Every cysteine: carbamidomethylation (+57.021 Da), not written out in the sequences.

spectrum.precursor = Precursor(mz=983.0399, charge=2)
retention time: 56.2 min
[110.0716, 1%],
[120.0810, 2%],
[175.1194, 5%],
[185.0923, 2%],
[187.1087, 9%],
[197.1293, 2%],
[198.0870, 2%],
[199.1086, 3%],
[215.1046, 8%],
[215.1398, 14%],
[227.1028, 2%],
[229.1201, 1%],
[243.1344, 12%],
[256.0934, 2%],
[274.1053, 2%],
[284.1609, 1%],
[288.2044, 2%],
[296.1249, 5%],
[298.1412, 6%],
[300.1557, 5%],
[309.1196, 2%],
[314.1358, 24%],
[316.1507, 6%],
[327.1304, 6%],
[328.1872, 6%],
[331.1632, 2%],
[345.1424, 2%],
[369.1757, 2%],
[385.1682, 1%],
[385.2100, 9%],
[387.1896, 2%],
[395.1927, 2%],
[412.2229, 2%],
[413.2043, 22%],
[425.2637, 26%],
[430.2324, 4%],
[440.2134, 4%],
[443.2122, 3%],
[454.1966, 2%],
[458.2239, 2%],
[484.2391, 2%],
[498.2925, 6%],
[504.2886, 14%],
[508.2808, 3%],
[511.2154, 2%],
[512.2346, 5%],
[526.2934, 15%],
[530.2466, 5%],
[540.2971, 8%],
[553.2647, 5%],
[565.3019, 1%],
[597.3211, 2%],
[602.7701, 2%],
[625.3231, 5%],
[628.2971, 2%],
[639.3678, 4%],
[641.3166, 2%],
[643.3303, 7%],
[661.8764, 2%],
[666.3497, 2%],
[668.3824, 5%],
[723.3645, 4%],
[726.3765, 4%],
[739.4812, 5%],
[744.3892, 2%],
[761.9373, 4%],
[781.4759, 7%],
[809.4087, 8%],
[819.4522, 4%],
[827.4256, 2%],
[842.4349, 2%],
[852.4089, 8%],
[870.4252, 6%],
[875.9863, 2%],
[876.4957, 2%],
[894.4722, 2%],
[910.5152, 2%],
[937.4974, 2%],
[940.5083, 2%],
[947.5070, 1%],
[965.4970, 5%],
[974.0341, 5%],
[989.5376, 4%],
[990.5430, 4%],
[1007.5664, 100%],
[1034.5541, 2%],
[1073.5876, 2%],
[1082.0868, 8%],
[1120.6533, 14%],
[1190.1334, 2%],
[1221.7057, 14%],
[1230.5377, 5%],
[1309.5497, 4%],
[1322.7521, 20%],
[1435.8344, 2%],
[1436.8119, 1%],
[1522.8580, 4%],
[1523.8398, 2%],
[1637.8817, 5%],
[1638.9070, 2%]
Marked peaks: 175.1194 is y1 +R, 288.2044 is y2 +L, 425.2637 is y3 +H, 540.2971 is y4 +D, 668.3824 is y5 +K, 781.4759 is y6 +L, 910.5152 is y7 +E, 1007.5664 is y8 +P, 504.2886 is y8++, 1120.6533 is y9 +I, 1221.7057 is y10 +T, 1322.7521 is y11 +T, 661.8764 is y11++, 1435.8344 is y12 +L, 1522.8580 is y13 +S, 761.9373 is y13++, 1637.8817 is y14 +D, 819.4522 is y14++, 875.9863 is y15++ +L, 215.1046 is b2 +DV, 328.1872 is b3 +L, 443.2122 is b4 +D, 530.2466 is b5 +S, 643.3303 is b6 +L, 744.3892 is b7 +T, 990.5430 is y8-NH3, 512.2346 is b5-H2O, 625.3231 is b6-H2O, 726.3765 is b7-H2O, 827.4256 is b8-H2O, 940.5083 is b9-H2O, 187.1087 is a2, 974.0341 is prec-H2O++, 197.1293 is int. LT-H2O, 199.1086 is int. PE-CO, 215.1398 is int. LT, 227.1028 is int. PE, 229.1201 is int. LD, 243.1344 is int. EL, 298.1412 is int. LDS-H2O, 316.1507 is int. LDS, 110.0716 is imm. H, 876.4957 is y15++ M+1
Best candidate: DVLDSLTTIPELKDHLR 0.99
Modified residues: none; Precursor mass error: +3.8 ppm; Intensity explained: 61%; Cleavages seen: 15 of 16; Protein's organism: Homo sapiens; Measured neutral mass: 1964.065 Da

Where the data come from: The sample comes from Homo sapiens. The peptide ions were fragmented by HCD.